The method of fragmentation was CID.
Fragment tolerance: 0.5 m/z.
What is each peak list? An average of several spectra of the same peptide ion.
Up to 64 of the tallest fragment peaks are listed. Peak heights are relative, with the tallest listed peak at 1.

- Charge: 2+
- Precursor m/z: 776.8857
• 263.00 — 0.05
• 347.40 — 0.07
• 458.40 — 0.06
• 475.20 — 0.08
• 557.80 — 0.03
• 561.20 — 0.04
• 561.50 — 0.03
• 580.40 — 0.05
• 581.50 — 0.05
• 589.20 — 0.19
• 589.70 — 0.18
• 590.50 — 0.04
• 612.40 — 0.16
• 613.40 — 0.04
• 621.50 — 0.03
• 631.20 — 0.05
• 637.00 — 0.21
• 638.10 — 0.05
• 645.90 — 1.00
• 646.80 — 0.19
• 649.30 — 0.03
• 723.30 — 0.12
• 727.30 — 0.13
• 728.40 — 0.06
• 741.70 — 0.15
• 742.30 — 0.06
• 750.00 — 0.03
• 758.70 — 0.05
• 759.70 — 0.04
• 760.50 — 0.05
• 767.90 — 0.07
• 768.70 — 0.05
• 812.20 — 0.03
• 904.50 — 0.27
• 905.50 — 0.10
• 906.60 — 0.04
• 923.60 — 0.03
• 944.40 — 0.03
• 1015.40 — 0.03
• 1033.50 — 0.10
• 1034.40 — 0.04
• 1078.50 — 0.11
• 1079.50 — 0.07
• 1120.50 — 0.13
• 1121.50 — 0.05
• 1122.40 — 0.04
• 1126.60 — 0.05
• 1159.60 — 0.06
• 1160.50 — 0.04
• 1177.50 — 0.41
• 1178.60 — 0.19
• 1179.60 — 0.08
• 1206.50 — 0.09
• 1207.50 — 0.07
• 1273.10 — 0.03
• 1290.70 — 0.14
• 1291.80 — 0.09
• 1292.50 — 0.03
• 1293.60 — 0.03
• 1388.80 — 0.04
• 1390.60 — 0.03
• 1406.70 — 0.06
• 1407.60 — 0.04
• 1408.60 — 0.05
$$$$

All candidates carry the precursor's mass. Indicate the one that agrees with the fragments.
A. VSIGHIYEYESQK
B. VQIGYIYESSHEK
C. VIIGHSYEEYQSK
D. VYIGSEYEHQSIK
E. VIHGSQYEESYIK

Chosen: D (VYIGSEYEHQSIK).

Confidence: almost certain, 99%
Matched peaks: y(3) at 347.40, y(4) at 475.20, y(5) at 612.40, y(6) at 741.70, y(7) at 904.50, y(8) at 1033.50, y(9) at 1120.50, y(10) at 1177.50, y(10)^2 at 589.20, y(11) at 1290.70, y(11)^2 at 645.90, y(12)^2 at 727.30, b(2) at 263.00, b(6) at 649.30, b(7) at 812.20, b(9) at 1078.50, b(10) at 1206.50, b(12) at 1406.70, y(4)-NH3 at 458.40, y(6)-H2O at 723.30, y(8)-H2O at 1015.40, y(10)-H2O at 1159.60, y(11)-H2O^2 at 637.00, b(6)-H2O at 631.20, b(12)-H2O at 1388.80, parent-H2O^2 at 767.90, y(5) M+1 at 613.40, y(7) M+1 at 905.50, y(8) M+1 at 1034.40, b(9) M+1 at 1079.50, y(9) M+1 at 1121.50, y(10) M+1 at 1178.60, b(10) M+1 at 1207.50, y(11) M+1 at 1291.80, b(12) M+1 at 1407.60